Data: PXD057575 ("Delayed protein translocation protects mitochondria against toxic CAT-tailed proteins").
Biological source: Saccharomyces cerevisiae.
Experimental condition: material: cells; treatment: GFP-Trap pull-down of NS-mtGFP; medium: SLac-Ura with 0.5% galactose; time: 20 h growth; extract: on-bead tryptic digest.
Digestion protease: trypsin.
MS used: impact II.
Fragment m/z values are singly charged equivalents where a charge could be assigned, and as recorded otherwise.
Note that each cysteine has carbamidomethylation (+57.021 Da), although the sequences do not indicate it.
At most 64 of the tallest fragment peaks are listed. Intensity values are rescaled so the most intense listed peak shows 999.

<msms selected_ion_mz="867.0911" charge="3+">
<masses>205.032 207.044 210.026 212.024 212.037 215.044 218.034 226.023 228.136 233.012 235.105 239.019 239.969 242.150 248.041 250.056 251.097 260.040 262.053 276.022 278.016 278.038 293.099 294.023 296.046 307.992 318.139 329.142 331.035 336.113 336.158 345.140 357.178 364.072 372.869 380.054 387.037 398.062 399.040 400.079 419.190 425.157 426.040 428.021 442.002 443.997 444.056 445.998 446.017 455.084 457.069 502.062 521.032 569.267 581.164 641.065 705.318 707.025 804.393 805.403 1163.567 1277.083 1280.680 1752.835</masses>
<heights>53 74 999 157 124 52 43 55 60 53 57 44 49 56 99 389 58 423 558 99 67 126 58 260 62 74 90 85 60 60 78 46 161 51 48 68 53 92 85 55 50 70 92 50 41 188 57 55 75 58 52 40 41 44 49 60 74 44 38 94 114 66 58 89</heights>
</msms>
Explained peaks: 1752.835 (y15); 235.105 (b2 +SF); 336.158 (b3 +T); 318.139 (b3-H2O); 419.190 (b4-H2O)
Ranked matches:
- SFTTPAELPITISDFPSKDDFDR (60%)